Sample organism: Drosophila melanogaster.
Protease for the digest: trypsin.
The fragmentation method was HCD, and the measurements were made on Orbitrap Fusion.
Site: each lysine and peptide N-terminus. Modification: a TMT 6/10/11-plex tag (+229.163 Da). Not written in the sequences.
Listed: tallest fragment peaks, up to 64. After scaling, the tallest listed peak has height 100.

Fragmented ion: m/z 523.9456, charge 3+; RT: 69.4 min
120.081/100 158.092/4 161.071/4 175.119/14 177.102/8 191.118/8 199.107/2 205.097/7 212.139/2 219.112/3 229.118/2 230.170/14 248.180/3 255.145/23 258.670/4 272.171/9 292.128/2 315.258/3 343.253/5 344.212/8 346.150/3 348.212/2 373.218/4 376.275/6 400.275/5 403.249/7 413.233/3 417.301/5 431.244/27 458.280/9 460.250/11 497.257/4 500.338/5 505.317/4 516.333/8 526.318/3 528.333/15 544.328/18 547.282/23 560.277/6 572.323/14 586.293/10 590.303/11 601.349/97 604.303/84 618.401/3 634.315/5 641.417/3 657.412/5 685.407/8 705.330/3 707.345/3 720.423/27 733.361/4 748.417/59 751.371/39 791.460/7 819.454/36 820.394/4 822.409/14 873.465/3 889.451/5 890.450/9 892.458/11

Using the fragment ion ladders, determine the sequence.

The uncharged mass of the precursor at m/z 523.9456 (3+) is 1568.815 Da.

y series, C-terminal end first, starting from the mass of water plus a proton (19.018):
y1 175.119: +156.101 = R
y2 272.171: +97.052 = P
y3 373.218: +101.047 = T
y4 460.250: +87.032 = S
y5 547.282: +87.032 = S
y6 604.303: +57.021 = G
y7 751.371: +147.068 = F
y8 822.409: +71.038 = A
Spacing between the final y ion and MH+: 747.41 = an open gap

b fragments, read from the N-terminus, starting with one proton (1.007):
b1 344.212: +343.205 = N with the terminal +229.16
b2 431.244: +87.032 = S
b3 544.328: +113.084 = L/I
b4 601.349: +57.021 = G
b5 748.417: +147.068 = F
b6 819.454: +71.037 = A

Peptide: NSIGFAFGSSTPR | calculated mass: 1568.815 Da. Caveat: nothing in these steps tells L from I.

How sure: 99%
Ion assignments: {"120.081": "immonium F", "158.092": "y1-17", "175.119": "y1", "177.102": "int(GF-28)", "191.118": "int(FA-28)", "199.107": "int(TP)", "205.097": "int(GF)", "219.112": "int(FA)", "230.170": "intact tag", "255.145": "y2-17", "272.171": "y2", "292.128": "int(FGS)", "344.212": "b1", "373.218": "y3", "403.249": "a2", "413.233": "b2-18", "431.244": "b2", "460.250": "y4", "516.333": "a3", "526.318": "b3-18", "544.328": "b3", "547.282": "y5", "586.293": "y6-18", "601.349": "b4", "604.303": "y6", "720.423": "a5", "733.361": "y7-18", "748.417": "b5", "751.371": "y7", "791.460": "a6", "819.454": "b6", "822.409": "y8"}